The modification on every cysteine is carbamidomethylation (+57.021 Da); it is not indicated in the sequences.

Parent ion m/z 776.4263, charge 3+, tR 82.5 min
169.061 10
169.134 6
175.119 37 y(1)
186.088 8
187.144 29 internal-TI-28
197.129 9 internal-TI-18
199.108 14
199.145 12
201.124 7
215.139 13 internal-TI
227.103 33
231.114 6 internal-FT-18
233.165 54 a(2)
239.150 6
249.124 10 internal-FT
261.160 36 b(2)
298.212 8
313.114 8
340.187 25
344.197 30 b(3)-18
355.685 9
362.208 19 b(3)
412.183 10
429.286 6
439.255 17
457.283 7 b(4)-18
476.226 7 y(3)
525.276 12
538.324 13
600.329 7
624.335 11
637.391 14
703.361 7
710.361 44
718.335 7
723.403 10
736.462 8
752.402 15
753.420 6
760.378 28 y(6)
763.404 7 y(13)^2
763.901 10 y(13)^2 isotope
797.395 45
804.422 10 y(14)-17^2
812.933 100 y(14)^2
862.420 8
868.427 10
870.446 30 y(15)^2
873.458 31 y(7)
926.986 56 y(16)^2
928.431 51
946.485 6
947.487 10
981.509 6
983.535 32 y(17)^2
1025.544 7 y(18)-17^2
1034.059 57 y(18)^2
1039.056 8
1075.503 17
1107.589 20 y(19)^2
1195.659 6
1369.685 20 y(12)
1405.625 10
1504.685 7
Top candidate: LFTILDVRPAVNDIGNIWDR
How sure: 99%
Formula: C106H167N29O30 | Calculated mass: 2326.2434 Da | Explained intensity: 56% | Bonds covered: 12 of 19 | Observed mass: 2326.257 Da

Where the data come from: Protein cleavage by trypsin. The technique used to fragment the peptides was HCD.